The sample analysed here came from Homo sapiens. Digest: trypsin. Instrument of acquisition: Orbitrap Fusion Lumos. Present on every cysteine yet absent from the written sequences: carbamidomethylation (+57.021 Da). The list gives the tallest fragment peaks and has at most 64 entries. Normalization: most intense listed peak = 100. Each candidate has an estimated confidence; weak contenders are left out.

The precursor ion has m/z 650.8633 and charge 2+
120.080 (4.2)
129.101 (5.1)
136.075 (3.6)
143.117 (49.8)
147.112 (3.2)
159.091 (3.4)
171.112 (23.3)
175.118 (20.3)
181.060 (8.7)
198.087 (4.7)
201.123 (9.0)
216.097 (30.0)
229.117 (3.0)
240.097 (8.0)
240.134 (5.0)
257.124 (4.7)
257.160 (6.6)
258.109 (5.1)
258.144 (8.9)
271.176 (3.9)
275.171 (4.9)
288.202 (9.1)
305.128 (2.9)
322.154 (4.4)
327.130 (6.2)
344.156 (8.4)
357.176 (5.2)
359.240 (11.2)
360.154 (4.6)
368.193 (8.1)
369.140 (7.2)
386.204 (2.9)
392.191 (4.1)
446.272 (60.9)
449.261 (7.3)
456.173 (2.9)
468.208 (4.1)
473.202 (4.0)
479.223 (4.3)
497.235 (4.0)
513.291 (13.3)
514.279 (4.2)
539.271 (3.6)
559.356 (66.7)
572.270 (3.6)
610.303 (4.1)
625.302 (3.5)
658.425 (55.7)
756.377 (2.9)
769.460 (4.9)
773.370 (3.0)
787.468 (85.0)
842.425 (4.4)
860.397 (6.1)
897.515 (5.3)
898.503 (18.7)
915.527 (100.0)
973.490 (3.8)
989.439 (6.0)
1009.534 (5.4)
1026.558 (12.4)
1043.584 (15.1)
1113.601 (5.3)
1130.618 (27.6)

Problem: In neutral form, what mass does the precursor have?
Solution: 1299.712 Da, the result of (m/z minus 1.00728) times 2.

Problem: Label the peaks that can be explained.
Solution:
175.118	y1
288.202	y2
359.240	y3
446.272	y4
559.356	y5
658.425	y6
787.468	y7
915.527	y8
1043.584	y9
1130.618	y10
171.112	b2
258.144	b3
386.204	b4
271.176	y2-NH3
769.460	y7-H2O
897.515	y8-H2O
898.503	y8-NH3
449.261	y8-H2O++
1026.558	y9-NH3
513.291	y9-H2O++
240.134	b3-H2O
368.193	b4-H2O
497.235	b5-NH3
143.117	a2
198.087	internal SQ-H2O
201.123	internal LS
216.097	internal SQ
229.117	internal EV
240.097	internal QE-H2O
257.124	internal QQ
258.109	internal QE
344.156	internal SQQ
357.176	internal QEV
473.202	internal SQQE

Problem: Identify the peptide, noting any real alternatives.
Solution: GLSQQEVISALR
Confidence: 99%

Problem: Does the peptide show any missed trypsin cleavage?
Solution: It has none.